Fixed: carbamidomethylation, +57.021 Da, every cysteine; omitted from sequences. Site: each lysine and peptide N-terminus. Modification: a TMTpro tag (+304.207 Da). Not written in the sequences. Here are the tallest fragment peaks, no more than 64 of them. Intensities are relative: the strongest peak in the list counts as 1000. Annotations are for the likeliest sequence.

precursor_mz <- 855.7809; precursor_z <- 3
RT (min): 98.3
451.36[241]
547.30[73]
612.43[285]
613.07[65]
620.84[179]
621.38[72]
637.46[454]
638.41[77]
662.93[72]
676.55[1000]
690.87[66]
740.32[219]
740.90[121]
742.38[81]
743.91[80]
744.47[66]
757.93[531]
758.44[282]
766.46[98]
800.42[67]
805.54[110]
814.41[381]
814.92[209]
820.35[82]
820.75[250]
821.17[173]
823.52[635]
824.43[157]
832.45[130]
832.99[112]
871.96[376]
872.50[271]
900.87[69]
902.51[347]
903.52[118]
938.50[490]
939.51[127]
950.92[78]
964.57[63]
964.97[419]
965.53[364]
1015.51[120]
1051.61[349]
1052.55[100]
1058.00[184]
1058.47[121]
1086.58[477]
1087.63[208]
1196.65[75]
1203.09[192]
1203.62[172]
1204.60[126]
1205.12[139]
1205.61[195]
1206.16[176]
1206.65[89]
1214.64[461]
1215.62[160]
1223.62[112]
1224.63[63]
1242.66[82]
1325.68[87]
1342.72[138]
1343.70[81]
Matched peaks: b9++ 676.55 | y4 823.52 | b10++ 757.93 | y5 938.50 | b7 1086.58 | y7 1214.64 | y2 637.46 | b14++ 964.97 | b11++ 814.41 | b12++ 871.96 | y6 1051.61 | b5 902.51 | b8++ 612.43 | y1 451.36 | y9++ 740.32 | b8-H2O 1205.61 | b15++ 1058.00 | y7 isotope 1215.62 | y4 isotope 824.43 | y8 1342.72 | y11++ 832.45 | y5 isotope 939.51 | b6 1015.51 | b5 isotope 903.52 | b8 1223.62 | b11-H2O++ or y4-H2O 805.54 | y6 isotope 1052.55 | y3 766.46 | y8-NH3 1325.68 | y8 isotope 1343.70 | y2 isotope 638.41 | y7-H2O 1196.65 | y8-H2O++ 662.93 | b8 isotope 1224.63
Top candidate: SFFTDLAHQYIDGEWK [99%]
Modifications: only the fixed ones
Calculated monoisotopic mass: 2564.3197 Da
Error: +0.5 ppm
Bond coverage: 11 of 15
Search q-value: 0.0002
Organism: Streptomyces formicae
Precursor neutral mass: 2564.321 Da
Residues whose order the peaks leave open: S1-D5

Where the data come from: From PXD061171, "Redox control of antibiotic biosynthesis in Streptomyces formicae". Sample origin: Streptomyces formicae. The sample: material: whole-cell biomass; medium: SFM agar; time: 5 days growth. The proteins underwent trypsin digestion. Recorded with CID fragmentation (instrument: Orbitrap Eclipse). Expect fragment mass errors of up to 0.5 m/z.